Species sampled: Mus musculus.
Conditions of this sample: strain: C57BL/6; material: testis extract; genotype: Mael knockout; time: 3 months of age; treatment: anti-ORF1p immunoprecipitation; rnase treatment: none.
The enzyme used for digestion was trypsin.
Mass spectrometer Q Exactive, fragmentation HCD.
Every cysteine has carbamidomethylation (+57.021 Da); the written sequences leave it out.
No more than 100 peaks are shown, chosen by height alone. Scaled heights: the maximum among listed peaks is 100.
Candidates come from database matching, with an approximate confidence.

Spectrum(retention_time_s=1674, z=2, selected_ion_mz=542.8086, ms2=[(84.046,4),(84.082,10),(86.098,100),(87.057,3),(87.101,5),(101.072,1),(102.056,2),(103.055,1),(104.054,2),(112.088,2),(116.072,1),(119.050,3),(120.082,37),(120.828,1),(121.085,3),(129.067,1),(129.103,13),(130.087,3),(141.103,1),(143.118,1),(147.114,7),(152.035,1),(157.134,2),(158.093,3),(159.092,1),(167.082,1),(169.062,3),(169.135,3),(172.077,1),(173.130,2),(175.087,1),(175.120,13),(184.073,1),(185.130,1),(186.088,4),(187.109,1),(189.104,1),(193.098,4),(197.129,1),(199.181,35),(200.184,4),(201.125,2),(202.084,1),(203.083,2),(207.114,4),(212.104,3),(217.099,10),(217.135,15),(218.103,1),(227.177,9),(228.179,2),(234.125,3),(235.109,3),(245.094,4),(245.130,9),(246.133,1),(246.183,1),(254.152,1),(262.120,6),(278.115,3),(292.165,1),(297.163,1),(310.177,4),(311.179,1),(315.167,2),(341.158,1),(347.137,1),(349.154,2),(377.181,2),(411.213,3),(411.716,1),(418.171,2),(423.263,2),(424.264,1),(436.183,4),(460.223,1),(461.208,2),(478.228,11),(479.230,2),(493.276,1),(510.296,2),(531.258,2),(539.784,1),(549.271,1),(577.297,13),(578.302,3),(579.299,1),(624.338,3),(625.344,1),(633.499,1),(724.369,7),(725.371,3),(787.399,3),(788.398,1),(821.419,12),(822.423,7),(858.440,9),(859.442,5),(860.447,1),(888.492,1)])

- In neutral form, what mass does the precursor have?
  Evaluating 2 × (m/z − 1.00728) gives 1083.603 Da.

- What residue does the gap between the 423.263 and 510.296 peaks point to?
  Observed 87.033, residue mass 87.032, matched to serine (S).

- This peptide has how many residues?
  Residue count: 9.

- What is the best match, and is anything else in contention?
  #1 LLAYNSLYK - near certain, 99%

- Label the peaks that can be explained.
  L/I immonium	86.098
a2	199.181
y1-H2O	129.103
K-NH3 immonium	84.082
b2	227.177
y7	858.440
y1	147.114
L/I immonium isotope	87.101
y7 isotope	859.442
internal-AYNS	436.183
y2	310.177
internal-AY-CO	207.114
a2 isotope	200.184
y6	787.399
y1-NH3	130.087
N immonium	87.057
internal-AY	235.109
internal-YN	278.115
y5	624.338
y3	423.263
internal-NSL	315.167
internal-SL	201.125
y4	510.296
internal-AYN	349.154
internal-LA-CO	157.134
b2 isotope	228.179
internal-SL-CO	173.130
y6 isotope	788.398
y2-H2O	292.165
internal-NS	202.084
y7 2nd isotope	860.447
y2 isotope	311.179
y5 isotope	625.344
internal-NS-H2O	184.073
y3 isotope	424.264
internal-LA	185.130
Probably mixed in: FNPFVTSDR/2 at m/z 541.77, with y1 175.120, b2 262.120, y3 377.181, y4 478.228, y5 577.297, y6 724.369, y7 821.419